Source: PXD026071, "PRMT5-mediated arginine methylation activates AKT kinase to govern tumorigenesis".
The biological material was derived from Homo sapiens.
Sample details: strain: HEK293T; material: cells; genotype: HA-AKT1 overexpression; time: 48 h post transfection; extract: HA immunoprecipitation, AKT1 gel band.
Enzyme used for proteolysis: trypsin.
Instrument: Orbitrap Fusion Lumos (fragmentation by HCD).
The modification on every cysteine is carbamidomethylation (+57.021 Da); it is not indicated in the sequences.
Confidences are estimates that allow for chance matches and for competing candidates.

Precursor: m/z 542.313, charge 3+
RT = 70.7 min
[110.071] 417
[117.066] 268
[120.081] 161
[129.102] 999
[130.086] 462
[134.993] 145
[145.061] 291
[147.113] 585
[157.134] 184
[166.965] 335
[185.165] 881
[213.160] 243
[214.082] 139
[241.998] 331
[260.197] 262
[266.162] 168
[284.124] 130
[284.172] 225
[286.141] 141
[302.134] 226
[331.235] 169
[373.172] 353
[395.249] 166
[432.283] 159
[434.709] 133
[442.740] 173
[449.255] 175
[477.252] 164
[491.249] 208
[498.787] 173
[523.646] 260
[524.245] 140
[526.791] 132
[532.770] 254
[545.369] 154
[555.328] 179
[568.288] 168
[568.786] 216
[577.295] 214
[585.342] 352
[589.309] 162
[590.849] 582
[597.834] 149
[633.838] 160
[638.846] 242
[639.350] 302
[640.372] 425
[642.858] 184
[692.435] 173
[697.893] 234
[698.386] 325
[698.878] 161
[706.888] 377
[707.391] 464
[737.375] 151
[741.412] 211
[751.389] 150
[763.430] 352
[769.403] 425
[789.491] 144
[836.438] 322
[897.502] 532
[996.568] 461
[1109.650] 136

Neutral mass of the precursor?
1623.917 Da, i.e. (m/z − 1.00728) × 3.

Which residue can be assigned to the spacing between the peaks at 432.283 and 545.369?
Peak-to-peak difference 113.086; matches leucine or isoleucine (L/I), residue mass 113.084.

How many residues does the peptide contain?
14 amino acid residues.

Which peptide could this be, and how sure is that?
{"VLQN(deam)SRHPFLTALK": "98%"}

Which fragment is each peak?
{"y1": 147.113, "y2": 260.197, "y3": 331.235, "y4": 432.283, "y5": 545.369, "y6": 692.435, "y7": 789.491, "y7++": 395.249, "y10++": 585.342, "y11++": 642.858, "y12++": 706.888, "y13++": 763.430, "b2": 213.160, "b7": 836.438, "y1-H2O": 129.102, "y1-NH3": 130.086, "b11-H2O++": 638.846, "a2": 185.165, "H immonium": 110.071, "F immonium": 120.081, "b11-H2O++ isotope": 639.350, "y12++ isotope": 707.391}

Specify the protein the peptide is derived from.
RAC-alpha serine/threonine-protein kinase (AKT1, P31749), residues 201 to 214.